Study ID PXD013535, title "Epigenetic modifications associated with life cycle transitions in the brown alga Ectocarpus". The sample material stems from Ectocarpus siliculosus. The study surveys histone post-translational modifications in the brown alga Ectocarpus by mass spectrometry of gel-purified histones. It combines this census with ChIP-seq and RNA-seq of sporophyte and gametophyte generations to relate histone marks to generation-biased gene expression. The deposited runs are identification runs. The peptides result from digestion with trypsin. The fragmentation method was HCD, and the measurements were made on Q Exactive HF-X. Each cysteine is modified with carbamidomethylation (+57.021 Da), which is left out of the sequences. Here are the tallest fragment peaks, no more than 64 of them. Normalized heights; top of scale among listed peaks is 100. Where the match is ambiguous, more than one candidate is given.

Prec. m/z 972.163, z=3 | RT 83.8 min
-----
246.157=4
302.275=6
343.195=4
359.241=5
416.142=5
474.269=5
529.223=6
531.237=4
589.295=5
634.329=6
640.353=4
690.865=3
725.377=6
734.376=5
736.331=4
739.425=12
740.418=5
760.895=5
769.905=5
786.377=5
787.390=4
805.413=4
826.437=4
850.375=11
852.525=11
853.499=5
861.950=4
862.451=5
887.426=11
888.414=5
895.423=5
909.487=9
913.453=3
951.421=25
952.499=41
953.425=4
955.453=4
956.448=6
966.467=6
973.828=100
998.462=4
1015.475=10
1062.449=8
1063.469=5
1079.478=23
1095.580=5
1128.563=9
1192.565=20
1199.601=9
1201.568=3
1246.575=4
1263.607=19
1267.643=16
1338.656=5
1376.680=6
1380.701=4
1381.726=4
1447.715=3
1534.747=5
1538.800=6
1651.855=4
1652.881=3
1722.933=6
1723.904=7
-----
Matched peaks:
mz,ion
246.157,y2
343.195,int IQT
359.241,y3
474.269,y4
531.237,y9-H2O++
589.295,y5
634.329,b12++
640.353,b5
690.865,b13++
725.377,b14-H2O++
734.376,b14++
736.331,y6
739.425,b6
760.895,b15-H2O++
769.905,b15++
786.377,y7-CH4SO
826.437,b16++
850.375,y7
852.525,b7
861.950,b17++
862.451,b17++ 13C
887.426,y8-CH4SO
909.487,b18-H2O++
951.421,y8
1015.475,y9-CH4SO
1062.449,y9-NH3
1079.478,y9
1095.580,b10
1128.563,y10-CH4SO
1192.565,y10
1199.601,y11-CH4SO
1246.575,y11-NH3
1263.607,y11
1267.643,b12
1376.680,y12
1380.701,b13
1447.715,y13
1534.747,y14
1538.800,b15
1651.855,b16
1722.933,b17
Best match: WRSPLVIGADGDISALAIQTNM(ox)DDLAR
Chance of being right: 99%
PTMs: oxidation on M22 | Elemental formula: C125H204N36O42S | Calculated mass: 2913.4655 Da | Bond coverage: 18 of 26 | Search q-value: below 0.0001 | Protein match: fructose-bisphosphate aldolase (FBA1, D7FPZ7) | Precursor neutral mass: 2913.467 Da